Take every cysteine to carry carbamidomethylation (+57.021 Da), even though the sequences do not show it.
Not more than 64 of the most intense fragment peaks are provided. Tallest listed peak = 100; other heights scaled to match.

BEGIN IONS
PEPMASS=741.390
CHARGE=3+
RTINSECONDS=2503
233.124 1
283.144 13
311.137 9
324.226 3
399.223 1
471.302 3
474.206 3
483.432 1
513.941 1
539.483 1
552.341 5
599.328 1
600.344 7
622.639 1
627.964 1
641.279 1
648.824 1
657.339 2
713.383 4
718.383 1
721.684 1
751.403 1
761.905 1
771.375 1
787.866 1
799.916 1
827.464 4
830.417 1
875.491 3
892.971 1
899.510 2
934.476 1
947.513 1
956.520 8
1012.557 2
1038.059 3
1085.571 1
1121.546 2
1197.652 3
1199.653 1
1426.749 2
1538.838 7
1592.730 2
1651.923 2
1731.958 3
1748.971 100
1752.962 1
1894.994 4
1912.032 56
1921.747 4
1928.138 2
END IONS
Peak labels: y4 = 471.30, y5 +E = 600.34, y7 +NI = 827.46, y9 +NA = 1012.56, y11 +GQ = 1197.65, y11^2 = 599.33, y13^2 +ID = 713.38, y14 +I = 1538.84, y15 +I = 1651.92, y16 +P = 1748.97, y17 +Y = 1912.03, y17^2 = 956.52, y18^2 +Y = 1038.06, b2 +FY = 311.14, b3 +Y = 474.21, y16-NH3 = 1731.96, y17-NH3 = 1894.99, y17-H2O^2 = 947.51, a2 = 283.14, int IIDG = 399.22, int PIIID = 552.34
Top candidate: FYYPIIIDGQNANIERPAK [near certain, 99%]
Modified residues: none | Calculated mass: 2221.1532 Da | Intensity explained: 84% | Bonds covered: 11 of 18 | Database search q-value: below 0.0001 | Taxon: Flavobacterium johnsoniae | Neutral mass: 2221.148 Da | Order taken from the database: I7-D8, G9-Q10, N11-A12, N13-I14, R16-K19

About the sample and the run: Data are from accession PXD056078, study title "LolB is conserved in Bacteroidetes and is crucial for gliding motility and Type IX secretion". Source organism: Flavobacterium johnsoniae. Digest: trypsin. Measured on timsTOF Pro.